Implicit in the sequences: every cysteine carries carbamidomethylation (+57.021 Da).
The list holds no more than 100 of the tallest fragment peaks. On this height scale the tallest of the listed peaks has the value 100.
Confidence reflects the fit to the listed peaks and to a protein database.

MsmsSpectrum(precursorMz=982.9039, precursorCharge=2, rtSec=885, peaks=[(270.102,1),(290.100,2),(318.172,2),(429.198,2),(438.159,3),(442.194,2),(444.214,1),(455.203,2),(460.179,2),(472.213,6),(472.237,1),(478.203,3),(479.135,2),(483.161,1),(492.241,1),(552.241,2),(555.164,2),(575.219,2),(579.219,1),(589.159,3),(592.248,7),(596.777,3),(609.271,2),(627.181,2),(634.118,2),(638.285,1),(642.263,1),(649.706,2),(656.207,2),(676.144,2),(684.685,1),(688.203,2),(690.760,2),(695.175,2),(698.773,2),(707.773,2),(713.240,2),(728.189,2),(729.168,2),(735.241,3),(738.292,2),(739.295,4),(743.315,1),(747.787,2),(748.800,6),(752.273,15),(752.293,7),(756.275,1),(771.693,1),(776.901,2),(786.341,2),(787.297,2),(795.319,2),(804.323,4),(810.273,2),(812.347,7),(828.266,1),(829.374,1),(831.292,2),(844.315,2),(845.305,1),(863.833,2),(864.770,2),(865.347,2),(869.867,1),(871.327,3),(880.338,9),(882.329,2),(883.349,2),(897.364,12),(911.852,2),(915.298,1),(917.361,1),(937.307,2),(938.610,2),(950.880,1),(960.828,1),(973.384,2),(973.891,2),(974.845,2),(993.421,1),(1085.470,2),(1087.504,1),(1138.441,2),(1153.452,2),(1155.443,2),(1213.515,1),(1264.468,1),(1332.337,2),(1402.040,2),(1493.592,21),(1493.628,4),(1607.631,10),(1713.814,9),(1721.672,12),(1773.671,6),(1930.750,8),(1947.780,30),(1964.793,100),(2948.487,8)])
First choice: ATANNPNECLQCNCNGK [firm, 99%]
Stretches of unproven order: A1-A3, N7-E8, N15-K17
Ions assigned: 318.172 [y3], 472.213 [b5], 478.203 [y4], 552.241 [b6-NH3], 575.219 [y5-NH3], 592.248 [y5], 698.773 [y11^2], 735.241 [y6-NH3], 738.292 [y12-H2O^2], 752.273 [y6], 795.319 [b8-NH3], 804.323 [y13^2], 812.347 [b8], 880.338 [y7], 973.891 [parent-H2O^2], 993.421 [y8], 1085.470 [b10], 1153.452 [y9], 1213.515 [b11], 1264.468 [y10-H2O], 1493.592 [y12], 1607.631 [y13], 1721.672 [y14], 1964.793 [parent]

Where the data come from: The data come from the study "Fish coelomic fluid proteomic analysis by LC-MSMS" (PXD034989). Peptides were generated by digestion with trypsin. Spectra from timsTOF Pro.